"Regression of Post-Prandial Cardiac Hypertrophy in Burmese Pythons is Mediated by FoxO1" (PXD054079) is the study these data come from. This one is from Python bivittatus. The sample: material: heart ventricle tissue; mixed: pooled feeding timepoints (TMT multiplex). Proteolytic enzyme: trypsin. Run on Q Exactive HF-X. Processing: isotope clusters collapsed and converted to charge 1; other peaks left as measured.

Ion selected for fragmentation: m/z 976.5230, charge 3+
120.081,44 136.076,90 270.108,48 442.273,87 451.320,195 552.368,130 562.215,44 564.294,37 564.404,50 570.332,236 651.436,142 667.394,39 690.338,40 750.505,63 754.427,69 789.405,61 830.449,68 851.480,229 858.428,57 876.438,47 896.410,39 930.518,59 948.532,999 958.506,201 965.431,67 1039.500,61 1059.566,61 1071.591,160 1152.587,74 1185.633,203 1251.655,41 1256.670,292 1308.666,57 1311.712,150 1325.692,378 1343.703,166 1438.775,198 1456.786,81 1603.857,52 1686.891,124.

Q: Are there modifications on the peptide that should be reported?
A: Yes; a TMTpro tag on the N-terminus and a TMTpro tag on K20.

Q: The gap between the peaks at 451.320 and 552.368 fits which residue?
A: Measured gap 101.048 versus residue mass 101.048: a match to threonine (T).

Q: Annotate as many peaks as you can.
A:
y1: 451.320
y2: 552.368
y4: 754.427
y5: 851.480
y6: 948.532
b1: 442.273
b2: 570.332
b4: 830.449
b5: 958.506
b6: 1071.591
b7: 1185.633
b8: 1256.670
b9: 1343.703
b10: 1456.786
b11: 1603.857
y6-H2O: 930.518
y7-NH3: 1059.566
b9-H2O: 1325.692
b10-H2O: 1438.775
b12-H2O: 1686.891
immonium F: 120.081
immonium Y: 136.076

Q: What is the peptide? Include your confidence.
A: [TMTpro]-HQPYQLNASLFTFQPPSDTK[TMTpro] (0.99)

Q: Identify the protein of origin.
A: Synaptopodin-2 (SYNPO2, A0A9F2R280), residues 973 to 992.

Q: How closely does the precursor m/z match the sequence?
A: Taking 976.5231 as the calculated m/z, the error equals -0.1 ppm.